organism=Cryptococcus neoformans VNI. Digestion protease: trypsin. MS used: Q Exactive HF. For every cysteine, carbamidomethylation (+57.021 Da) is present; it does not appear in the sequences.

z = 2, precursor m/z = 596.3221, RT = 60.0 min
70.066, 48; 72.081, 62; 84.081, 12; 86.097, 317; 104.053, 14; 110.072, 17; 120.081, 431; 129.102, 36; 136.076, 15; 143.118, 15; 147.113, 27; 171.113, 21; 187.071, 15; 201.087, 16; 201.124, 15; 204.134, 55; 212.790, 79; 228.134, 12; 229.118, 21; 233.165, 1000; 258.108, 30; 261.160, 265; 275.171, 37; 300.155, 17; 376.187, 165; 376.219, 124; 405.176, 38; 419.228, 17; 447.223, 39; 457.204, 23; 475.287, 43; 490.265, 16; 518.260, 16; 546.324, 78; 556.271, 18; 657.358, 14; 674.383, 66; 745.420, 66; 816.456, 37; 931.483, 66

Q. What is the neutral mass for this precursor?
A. Multiplying (m/z − 1.00728) by 2 gives a neutral mass of 1190.630 Da.

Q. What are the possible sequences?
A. FIDAAQAVTAGK
Estimated confidence: firm

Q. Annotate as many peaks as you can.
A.
* 72.081 = immonium V
* 84.081 = immonium K-NH3
* 86.097 = immonium L/I
* 120.081 = immonium F
* 129.102 = y(1)-H2O
* 143.118 = int(AV-CO)
* 147.113 = y(1)
* 171.113 = int(AV)
* 187.071 = int(DA)
* 201.124 = int(VT)
* 204.134 = y(2)
* 229.118 = int(ID)
* 233.165 = a(2)
* 258.108 = int(DAA)
* 261.160 = b(2)
* 275.171 = y(3)
* 300.155 = int(IDA)
* 376.187 = b(3)
* 376.219 = y(4)
* 419.228 = a(4)
* 447.223 = b(4)
* 475.287 = y(5)
* 490.265 = a(5)
* 518.260 = b(5)
* 546.324 = y(6)
* 657.358 = y(7)-NH3
* 674.383 = y(7)
* 745.420 = y(8)
* 816.456 = y(9)
* 931.483 = y(10)

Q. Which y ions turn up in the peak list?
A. y1, y2, y3, y4, y5, y6, y7, y8, y9 and y10.